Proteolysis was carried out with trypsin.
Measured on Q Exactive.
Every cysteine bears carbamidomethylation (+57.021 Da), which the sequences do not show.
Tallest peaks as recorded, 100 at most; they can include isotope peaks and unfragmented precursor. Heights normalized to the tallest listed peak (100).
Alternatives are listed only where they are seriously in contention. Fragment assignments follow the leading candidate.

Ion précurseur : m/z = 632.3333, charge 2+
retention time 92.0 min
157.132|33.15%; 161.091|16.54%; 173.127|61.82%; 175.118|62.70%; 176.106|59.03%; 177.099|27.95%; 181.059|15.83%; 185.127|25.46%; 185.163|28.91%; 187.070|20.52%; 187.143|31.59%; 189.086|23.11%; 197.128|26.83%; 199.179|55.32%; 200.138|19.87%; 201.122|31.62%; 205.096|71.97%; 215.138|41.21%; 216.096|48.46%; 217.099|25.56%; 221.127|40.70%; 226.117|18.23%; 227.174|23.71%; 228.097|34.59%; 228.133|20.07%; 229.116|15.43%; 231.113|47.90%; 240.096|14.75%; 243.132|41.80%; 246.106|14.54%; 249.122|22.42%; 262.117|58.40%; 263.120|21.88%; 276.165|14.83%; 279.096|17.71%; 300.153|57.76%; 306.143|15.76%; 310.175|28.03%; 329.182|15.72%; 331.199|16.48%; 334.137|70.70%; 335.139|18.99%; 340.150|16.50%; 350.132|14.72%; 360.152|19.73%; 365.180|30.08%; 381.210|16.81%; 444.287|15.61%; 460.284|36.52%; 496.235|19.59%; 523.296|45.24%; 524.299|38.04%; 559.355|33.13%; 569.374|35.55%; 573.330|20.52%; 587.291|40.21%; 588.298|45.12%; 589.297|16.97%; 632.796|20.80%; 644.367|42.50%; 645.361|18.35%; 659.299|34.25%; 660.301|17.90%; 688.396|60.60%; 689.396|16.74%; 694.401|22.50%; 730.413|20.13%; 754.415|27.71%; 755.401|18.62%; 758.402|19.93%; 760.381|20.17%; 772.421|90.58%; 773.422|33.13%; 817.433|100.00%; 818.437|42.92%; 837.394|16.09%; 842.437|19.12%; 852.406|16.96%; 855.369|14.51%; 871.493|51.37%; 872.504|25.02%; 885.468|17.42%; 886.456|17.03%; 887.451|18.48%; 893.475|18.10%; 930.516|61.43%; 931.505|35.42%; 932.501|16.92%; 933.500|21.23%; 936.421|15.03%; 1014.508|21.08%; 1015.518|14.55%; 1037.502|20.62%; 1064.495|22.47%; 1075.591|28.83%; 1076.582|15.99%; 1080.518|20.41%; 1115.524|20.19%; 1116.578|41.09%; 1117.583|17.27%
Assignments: y1 +R 175.118, y2 +T 276.165, y4 +AL 460.284, y5 +V 559.355, y6 +E 688.396, y7 +E 817.433, y8 +I 930.516, y10 +GE 1116.578, b2 +FG 205.096, b3 +E 334.137, a2 177.099, a3 306.143, internal GEI 300.153, b3 iso1 335.139, y6 iso1 689.396, y7 iso1 818.437, y10 iso1 1117.583
Sequences that fit:
1) FGEIEEVALTR (confident, 99%)
Theoretical neutral mass: 1262.6507 Da; Matched intensity: 25%; Bonds covered: 9 of 10; Residues whose order the peaks leave open: A8-L9